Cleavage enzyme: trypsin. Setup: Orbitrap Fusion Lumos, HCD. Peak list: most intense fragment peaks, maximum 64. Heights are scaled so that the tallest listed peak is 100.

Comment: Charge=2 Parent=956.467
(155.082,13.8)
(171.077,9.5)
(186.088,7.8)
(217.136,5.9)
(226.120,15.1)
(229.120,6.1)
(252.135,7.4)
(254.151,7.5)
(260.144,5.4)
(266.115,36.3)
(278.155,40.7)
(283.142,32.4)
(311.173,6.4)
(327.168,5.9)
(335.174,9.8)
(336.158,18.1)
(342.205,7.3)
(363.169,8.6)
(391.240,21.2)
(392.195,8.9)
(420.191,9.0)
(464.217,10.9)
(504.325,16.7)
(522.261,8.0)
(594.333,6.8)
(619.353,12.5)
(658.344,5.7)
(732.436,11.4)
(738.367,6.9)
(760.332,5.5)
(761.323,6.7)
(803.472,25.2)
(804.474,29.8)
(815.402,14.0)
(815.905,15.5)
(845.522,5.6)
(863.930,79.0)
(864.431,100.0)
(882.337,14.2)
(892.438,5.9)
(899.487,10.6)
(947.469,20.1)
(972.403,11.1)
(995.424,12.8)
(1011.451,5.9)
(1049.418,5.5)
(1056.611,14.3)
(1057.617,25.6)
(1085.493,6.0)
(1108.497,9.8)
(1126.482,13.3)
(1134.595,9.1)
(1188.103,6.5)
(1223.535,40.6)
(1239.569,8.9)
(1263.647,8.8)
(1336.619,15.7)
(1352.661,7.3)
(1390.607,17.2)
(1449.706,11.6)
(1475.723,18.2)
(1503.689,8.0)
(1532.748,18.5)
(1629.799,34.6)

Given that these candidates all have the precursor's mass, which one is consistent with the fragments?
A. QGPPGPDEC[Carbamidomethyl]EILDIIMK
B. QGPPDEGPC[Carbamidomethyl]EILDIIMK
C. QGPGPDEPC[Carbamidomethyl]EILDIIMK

A: QGPPGPDEC[Carbamidomethyl]EILDIIMK.

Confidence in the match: 0.99
Peak assignments: 278.155 [y2], 391.240 [y3], 504.325 [y4], 619.353 [y5], 732.436 [y6], 845.522 [y7], 1134.595 [y9], 1263.647 [y10], 1475.723 [y12], 738.367 [y12++], 1532.748 [y13], 1629.799 [y14], 815.402 [y14++], 863.930 [y15++], 892.438 [y16++], 186.088 [b2], 283.142 [b3], 260.144 [y2-H2O], 266.115 [b3-NH3], 363.169 [b4-NH3], 420.191 [b5-NH3], 760.332 [b8-H2O], 761.323 [b8-NH3], 1390.607 [b13-H2O], 1503.689 [b14-H2O], 947.469 [p-H2O++], 155.082 [internal-GP], 229.120 [internal-LD], 252.135 [internal-GPP], 342.205 [internal-ILD], 464.217 [internal-PPGPD], 815.905 [y14++ iso1], 864.431 [y15++ iso1]